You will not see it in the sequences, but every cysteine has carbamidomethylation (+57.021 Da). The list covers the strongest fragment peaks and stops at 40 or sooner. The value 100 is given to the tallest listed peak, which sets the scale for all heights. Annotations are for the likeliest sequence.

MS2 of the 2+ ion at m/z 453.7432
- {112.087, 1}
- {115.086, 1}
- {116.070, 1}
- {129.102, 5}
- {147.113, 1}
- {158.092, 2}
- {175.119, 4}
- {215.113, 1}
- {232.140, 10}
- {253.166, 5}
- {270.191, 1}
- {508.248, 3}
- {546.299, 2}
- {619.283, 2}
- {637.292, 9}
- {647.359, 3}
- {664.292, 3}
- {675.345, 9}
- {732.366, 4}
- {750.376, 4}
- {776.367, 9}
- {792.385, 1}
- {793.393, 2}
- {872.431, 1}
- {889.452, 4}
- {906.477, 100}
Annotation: y1 +R (175.119), y2 +G (232.140), y4 +FE (508.248), y5 +E (637.292), y6 +R (793.393), b2 +LR (270.191), b4 +EF (546.299), b5 +E (675.345), b6 +G (732.366), y1-NH3 (158.092), y2-NH3 (215.113), y5-H2O (619.283), y6-NH3 (776.367), b2-NH3 (253.166), precursor (906.477), Imm-R-NH3 (112.087)
Matches:
#1 LREFEGR (firm)
Modifications: none | Formula: C39H63N13O12 | Calculated monoisotopic mass: 905.4719 Da | Share of listed intensity explained: 88% | Backbone bonds with an ion: 6 of 6 | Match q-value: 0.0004

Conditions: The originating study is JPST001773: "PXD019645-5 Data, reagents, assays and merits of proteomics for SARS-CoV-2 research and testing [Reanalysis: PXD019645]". The peptides result from digestion with trypsin. The mass spectrometer was Orbitrap Fusion Lumos.